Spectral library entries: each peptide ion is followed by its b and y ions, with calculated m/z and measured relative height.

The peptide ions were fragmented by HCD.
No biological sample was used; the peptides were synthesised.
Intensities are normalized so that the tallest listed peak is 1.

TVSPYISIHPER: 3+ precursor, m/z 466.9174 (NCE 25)
175.119(0.025) (y1)
201.123(0.327) (b2)
269.640(0.013) (y4^2+)
288.155(0.070) (b3)
304.162(0.004) (y2)
326.182(0.004) (y5^2+)
369.698(0.039) (y6^2+)
401.214(0.169) (y3)
426.240(0.064) (y7^2+)
499.769(0.001) (b9^2+)
507.772(0.159) (y8^2+)
538.273(0.144) (y4)
548.271(0.025) (b5)
556.298(0.392) (y9^2+)
599.814(1.000) (y10^2+)
649.349(0.013) (y11^2+)
651.357(0.058) (y5)
661.356(0.010) (b6)
738.389(0.247) (y6)
851.473(0.101) (y7)
1014.537(0.058) (y8)
1111.589(0.002) (y9)

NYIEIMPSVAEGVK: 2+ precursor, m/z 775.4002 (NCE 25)
147.113(0.015) (y1)
246.181(0.003) (y2)
278.114(0.607) (b2)
303.203(0.032) (y3)
391.198(0.592) (b3)
393.721(0.021) (y8^2+)
432.245(0.024) (y4)
503.282(0.047) (y5)
515.784(0.006) (y10^2+)
520.240(0.460) (b4)
580.305(0.004) (y11^2+)
602.351(0.014) (y6)
633.324(0.242) (b5)
636.847(0.043) (y12^2+)
689.383(0.030) (y7)
718.379(0.006) (y13^2+)
764.365(0.078) (b6)
786.436(1.000) (y8)
861.417(0.002) (b7)
917.476(0.651) (y9)
1030.560(0.415) (y10)
1047.518(0.003) (b9)
1118.555(0.001) (b10)
1159.603(0.675) (y11)
1247.598(0.002) (b11)
1272.687(0.337) (y12)
1403.688(0.003) (b13)

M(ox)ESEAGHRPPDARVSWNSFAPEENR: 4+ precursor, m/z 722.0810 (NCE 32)
175.119(0.092) (y1)
277.085(0.232) (b2)
289.162(0.232) (y2)
322.654(0.376) (y5^2+)
358.172(0.052) (y6^2+)
364.117(0.069) (b3)
418.204(0.128) (y3)
457.693(0.048) (b8^2+)
547.247(0.090) (y4)
612.259(0.023) (b11^2+)
644.300(0.815) (y5)
646.295(0.058) (b17^3+)
657.982(0.028) (y17^3+)
675.306(0.064) (b18^3+)
710.016(0.051) (y18^3+)
715.337(0.295) (y6)
748.008(0.055) (b20^3+)
755.702(0.102) (y19^3+)
774.709(0.283) (y20^3+)
775.362(0.241) (b14^2+)
798.388(0.414) (y21^3+)
831.903(0.643) (y14^2+)
841.402(0.370) (y22^3+)
862.405(0.091) (y7)
870.413(1.000) (y23^3+)
913.427(0.267) (y24^3+)
949.437(0.097) (y8)
986.469(0.187) (y17^2+)
1012.456(0.041) (b18^2+)
1121.508(0.029) (b20^2+)

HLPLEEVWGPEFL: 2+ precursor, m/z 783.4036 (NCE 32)
251.150(0.579) (b2)
279.170(0.609) (y2)
505.266(0.341) (y4)
562.287(0.243) (y5)
590.330(0.135) (b5)
719.372(0.381) (b6)
748.366(0.153) (y6)
818.441(1.000) (b7)
1004.520(0.781) (b8)
1061.542(0.862) (b9)
1287.637(0.581) (b11)

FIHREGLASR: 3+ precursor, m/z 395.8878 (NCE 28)
175.119(0.024) (y1)
261.160(0.023) (b2)
333.188(0.038) (y3)
370.696(0.011) (b6^2+)
394.722(0.056) (y7^2+)
398.219(0.012) (b3)
463.252(1.000) (y8^2+)
503.294(0.019) (y5)
519.794(0.239) (y9^2+)
632.336(0.019) (y6)
740.384(0.006) (b6)

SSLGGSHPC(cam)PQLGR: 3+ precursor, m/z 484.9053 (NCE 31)
175.071(0.116) (b2)
175.119(0.040) (y1)
232.140(0.024) (y2)
285.672(0.006) (y5^2+)
345.224(0.016) (y3)
414.213(0.091) (y7^2+)
482.743(0.089) (y8^2+)
526.259(0.018) (y9^2+)
554.769(0.108) (y10^2+)
570.336(0.152) (y5)
583.280(1.000) (y11^2+)
639.822(0.542) (y12^2+)
683.338(0.096) (y13^2+)
730.366(0.044) (y6)
827.419(0.671) (y7)
964.478(0.006) (y8)

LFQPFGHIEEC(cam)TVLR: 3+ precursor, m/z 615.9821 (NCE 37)
175.119(0.219) (y1)
261.160(0.184) (b2)
288.203(0.046) (y2)
387.271(0.030) (y3)
488.319(0.092) (y4)
578.793(0.288) (y9^2+)
607.303(0.182) (y10^2+)
648.350(0.194) (y5)
680.838(0.107) (y11^2+)
729.364(0.409) (y12^2+)
777.392(0.326) (y6)
906.435(1.000) (y7)
1019.519(0.808) (y8)
1156.578(0.133) (y9)
1213.599(0.299) (y10)
1360.668(0.145) (y11)
1457.721(0.092) (y12)

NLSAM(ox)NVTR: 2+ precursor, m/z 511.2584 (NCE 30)
175.119(0.050) (y1)
228.134(0.272) (b2)
276.167(0.073) (y2)
315.166(0.041) (b3)
318.660(0.027) (y5^2+)
354.179(0.016) (y6^2+)
375.235(0.028) (y3)
397.695(0.033) (y7^2+)
454.237(0.040) (y8^2+)
489.278(0.105) (y4)
636.313(0.118) (y5)
707.350(0.253) (y6)
794.383(1.000) (y7)

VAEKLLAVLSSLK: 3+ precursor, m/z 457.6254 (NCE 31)
147.113(0.167) (y1)
171.113(0.220) (b2)
217.634(0.009) (y4^2+)
260.197(0.143) (y2)
274.176(0.065) (y5^2+)
300.155(0.038) (b3)
323.710(0.026) (y6^2+)
327.713(0.013) (b6^2+)
347.229(0.172) (y3)
363.231(0.047) (b7^2+)
428.250(0.059) (b4)
434.261(0.742) (y4)
536.360(0.175) (y10^2+)
541.334(0.145) (b5)
547.345(1.000) (y5)
600.882(0.077) (y11^2+)
636.400(0.333) (y12^2+)
646.413(0.429) (y6)
654.419(0.177) (b6)
717.451(0.486) (y7)
725.456(0.619) (b7)
824.524(0.224) (b8)
830.535(0.388) (y8)
943.619(0.287) (y9)
1071.714(0.041) (y10)

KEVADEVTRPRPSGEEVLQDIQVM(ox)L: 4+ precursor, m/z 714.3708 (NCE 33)
132.102(0.039) (y1)
258.145(0.027) (b2)
279.137(0.645) (y2)
357.213(0.013) (b3)
378.206(0.178) (y3)
428.250(0.007) (b4)
506.264(0.020) (y4)
514.772(0.005) (b9^2+)
543.277(0.022) (b5)
551.285(0.005) (b15^3+)
594.299(0.060) (b16^3+)
627.322(0.243) (b17^3+)
641.349(0.016) (b11^2+)
665.016(0.152) (b18^3+)
672.320(0.006) (b6)
707.703(0.118) (b19^3+)
734.375(0.008) (y6)
746.045(1.000) (b20^3+)
771.388(0.007) (b7)
771.402(0.007) (y20^3+)
783.740(0.061) (b21^3+)
826.424(0.096) (b15^2+)
826.426(0.096) (b22^3+)
859.449(0.017) (b23^3+)
890.945(0.113) (b16^2+)
940.479(0.188) (b17^2+)
997.021(0.125) (b18^2+)
1061.050(0.063) (b19^2+)
1118.564(0.445) (b20^2+)
1175.106(0.095) (b21^2+)
1239.135(0.047) (b22^2+)

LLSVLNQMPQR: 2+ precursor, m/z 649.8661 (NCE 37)
175.119(0.179) (y1)
227.175(0.449) (b2)
303.178(0.020) (y2)
314.207(0.227) (b3)
400.230(0.541) (y3)
413.276(0.043) (b4)
531.271(0.302) (y4)
659.329(0.230) (y5)
773.372(0.755) (y6)
886.456(0.894) (y7)
985.525(0.245) (y8)
1072.557(1.000) (y9)
1185.641(0.066) (y10)

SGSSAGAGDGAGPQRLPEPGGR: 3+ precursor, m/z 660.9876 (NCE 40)
145.061(0.303) (b2)
175.119(0.353) (y1)
232.093(0.110) (b3)
232.140(0.037) (y2)
386.215(0.979) (y4)
441.251(0.020) (y8^2+)
515.257(0.075) (y5)
553.807(0.052) (y10^2+)
582.318(0.103) (y11^2+)
612.310(0.342) (y6)
617.836(0.029) (y12^2+)
646.347(1.000) (y13^2+)
703.860(0.058) (y14^2+)
725.394(0.124) (y7)
732.371(0.367) (y15^2+)
767.890(0.130) (y16^2+)
796.400(0.629) (y17^2+)
798.374(0.027) (b18^2+)
831.919(0.209) (y18^2+)
875.435(0.140) (y19^2+)

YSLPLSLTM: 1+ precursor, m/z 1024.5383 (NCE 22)
251.103(0.009) (b2)
251.106(0.009) (y2)
451.222(0.016) (y4)
461.239(0.031) (b4)
564.306(0.008) (y5)
574.324(0.095) (b5)
661.356(1.000) (b6)
661.359(1.000) (y6)
774.440(0.345) (b7)
774.443(0.345) (y7)
875.487(0.275) (b8)

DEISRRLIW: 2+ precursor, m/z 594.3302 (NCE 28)
205.097(0.228) (y1)
245.077(0.088) (b2)
318.181(0.047) (y2)
358.161(0.020) (b3)
379.201(0.069) (b6^2+)
435.743(0.094) (b7^2+)
445.193(0.056) (b4)
472.295(0.342) (y7^2+)
492.285(0.299) (b8^2+)
536.817(1.000) (y8^2+)
587.366(0.037) (y4)
601.294(0.018) (b5)